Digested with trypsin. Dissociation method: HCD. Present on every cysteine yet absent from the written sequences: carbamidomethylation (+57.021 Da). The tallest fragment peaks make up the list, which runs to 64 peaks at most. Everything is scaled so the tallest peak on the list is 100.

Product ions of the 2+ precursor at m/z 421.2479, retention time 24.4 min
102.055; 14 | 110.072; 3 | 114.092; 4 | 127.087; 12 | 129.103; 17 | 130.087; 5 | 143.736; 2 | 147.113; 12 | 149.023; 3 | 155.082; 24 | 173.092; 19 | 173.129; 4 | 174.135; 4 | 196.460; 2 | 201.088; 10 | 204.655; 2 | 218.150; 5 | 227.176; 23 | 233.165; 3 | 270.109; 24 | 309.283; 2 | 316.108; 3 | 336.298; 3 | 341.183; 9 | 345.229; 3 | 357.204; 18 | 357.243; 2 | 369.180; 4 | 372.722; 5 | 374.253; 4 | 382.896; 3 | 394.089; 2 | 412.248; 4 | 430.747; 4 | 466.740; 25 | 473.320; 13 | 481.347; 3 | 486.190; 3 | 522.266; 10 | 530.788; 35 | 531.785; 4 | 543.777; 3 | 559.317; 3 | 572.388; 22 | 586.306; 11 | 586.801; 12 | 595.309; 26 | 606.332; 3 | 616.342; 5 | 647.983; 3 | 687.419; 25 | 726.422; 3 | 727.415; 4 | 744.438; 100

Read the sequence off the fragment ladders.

A neutral mass of 840.481 Da follows from the precursor at m/z 421.2479 with charge 2+.

y ladder as read from the C-terminus, with water plus a proton (19.018) as the base:
y1 147.113: +128.095 = K
y2 218.150: +71.037 = A
y3 374.253: +156.103 = R
y4 473.320: +99.067 = V
y5 572.388: +99.068 = V
y6 687.419: +115.031 = D
y7 744.438: +57.019 = G
Delta mass, final y ion to intact peptide (MH+): 97.05 = P

b ladder from the N-terminus, baseline proton = 1.007:
b2 155.082: +154.075 = perhaps G + P (order unknown)
b3 270.109: +115.027 = D
b4 369.180: +99.071 = V

Match = PGDVVRAK, mass (calc.) = 840.482 Da.

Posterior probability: 0.99
Peak identities:
147.113 y1
218.150 y2
374.253 y3
473.320 y4
572.388 y5
687.419 y6
744.438 y7
372.722 y7^2+
155.082 b2
270.109 b3
369.180 b4
129.103 y1-18
130.087 y1-17
726.422 y7-18
727.415 y7-17
606.332 b6-18
127.087 a2
341.183 a4
412.248 parent-18^2+